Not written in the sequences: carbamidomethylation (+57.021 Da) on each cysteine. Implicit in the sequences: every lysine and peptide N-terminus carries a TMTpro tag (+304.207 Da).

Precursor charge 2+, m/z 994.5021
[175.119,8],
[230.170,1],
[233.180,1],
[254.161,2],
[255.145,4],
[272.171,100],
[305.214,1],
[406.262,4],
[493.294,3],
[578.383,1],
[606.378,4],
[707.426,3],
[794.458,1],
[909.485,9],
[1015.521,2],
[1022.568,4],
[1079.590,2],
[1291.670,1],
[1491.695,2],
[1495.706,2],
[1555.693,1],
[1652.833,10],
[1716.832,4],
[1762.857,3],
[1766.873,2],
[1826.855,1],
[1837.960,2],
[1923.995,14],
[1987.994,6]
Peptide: TSITSDIGM[Oxidation]EFVDPR
Match confidence: 0.99
Other contenders: none close
Modifications: oxidation on M9 | Theoretical neutral mass: 1986.9893 Da | Mass error: +0.2 ppm | Share of listed intensity explained: 86% | Cleavages seen: 10 of 14 | Protein's organism: Python bivittatus
Fragment annotation:
y2: 272.17
b13-CH4SO: 1652.83
b6: 909.49
y1: 175.12
precursor: 1987.99
y2-NH3: 255.15
b13: 1716.83
b7: 1022.57
b1: 406.26
b3: 606.38
b2: 493.29
b4: 707.43
b8: 1079.59
y9-CH4SO: 1015.52
y13: 1495.71
y2-H2O: 254.16
a3: 578.38
whole tag: 305.21
b10-CH4SO: 1291.67
b5: 794.46

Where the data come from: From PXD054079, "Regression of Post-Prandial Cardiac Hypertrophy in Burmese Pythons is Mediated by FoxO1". Organism of origin: Python bivittatus. The sample: material: heart ventricle tissue; mixed: pooled feeding timepoints (TMT multiplex). Digestion of the proteins employed trypsin. The peptides were measured on Q Exactive HF-X. Where isotope peaks gave a fragment's charge, it was converted to its singly charged m/z.